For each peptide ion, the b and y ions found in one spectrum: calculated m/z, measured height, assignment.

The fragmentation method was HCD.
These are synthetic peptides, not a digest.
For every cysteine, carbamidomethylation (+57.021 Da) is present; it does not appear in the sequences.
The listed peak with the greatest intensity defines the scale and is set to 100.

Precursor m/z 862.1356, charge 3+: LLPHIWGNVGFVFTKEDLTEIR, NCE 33
175.119;79 = y1
227.175;38 = b2
288.203;64 = y2
461.287;30 = b4
502.275;30 = y8(2+)
518.293;19 = y4
626.333;33 = y10(2+)
631.377;59 = y5
746.404;43 = y6
875.447;85 = y7
912.978;28 = y16(2+)
1003.542;53 = y8
1006.018;94 = y17(2+)
1062.560;42 = y18(2+)
1104.589;91 = y9
1234.673;28 = b11
1251.658;100 = y10
1350.726;26 = y11
1554.816;19 = y13

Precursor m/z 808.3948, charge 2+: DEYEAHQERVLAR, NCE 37
175.119;76 = y1
245.077;37 = b2
246.156;8 = y2
359.240;7 = y3
408.140;10 = b3
458.309;11 = y4
537.183;7 = b4
540.307;63 = y9(2+)
614.410;9 = y5
686.360;53 = y11(2+)
745.279;8 = b6
750.881;100 = y12(2+)
873.337;10 = b7

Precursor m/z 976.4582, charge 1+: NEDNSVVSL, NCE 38
132.102;2 = y1
219.134;9 = y2
244.093;100 = b2
318.202;2 = y3
359.120;60 = b3
473.163;16 = b4
560.195;30 = b5
659.263;4 = b6

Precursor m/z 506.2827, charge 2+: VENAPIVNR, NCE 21
175.119;1 = y1
229.118;52 = b2
289.162;6 = y2
299.687;9 = y5(2+)
335.206;1 = y6(2+)
343.161;22 = b3
388.230;5 = y3
392.227;7 = y7(2+)
414.198;40 = b4
456.749;7 = y8(2+)
501.314;3 = y4
511.251;1 = b5
598.367;100 = y5
624.335;1 = b6
669.404;14 = y6
723.404;1 = b7
783.447;54 = y7
837.446;1 = b8
912.490;4 = y8

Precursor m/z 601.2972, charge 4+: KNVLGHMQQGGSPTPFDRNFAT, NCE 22
120.066;46 = y1
191.103;11 = y2
413.208;4 = b12(3+)
454.742;2 = b8(2+)
479.242;21 = b14(3+)
484.235;100 = y8(2+)
518.771;5 = b9(2+)
547.282;2 = b10(2+)
560.616;2 = b16(3+)
575.793;6 = b11(2+)
583.285;6 = y10(2+)
619.309;94 = b12(2+)
667.835;2 = b13(2+)
689.006;15 = b19(3+)
718.359;91 = b14(2+)
723.342;14 = y6
738.029;49 = b20(3+)
761.708;66 = b21(3+)
870.410;10 = y7
967.463;44 = y8

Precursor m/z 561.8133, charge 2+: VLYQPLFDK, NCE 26
147.113;16 = y1
213.160;27 = b2
455.737;10 = y7(2+)
619.345;56 = y5
747.404;10 = y6
910.467;100 = y7
1023.551;17 = y8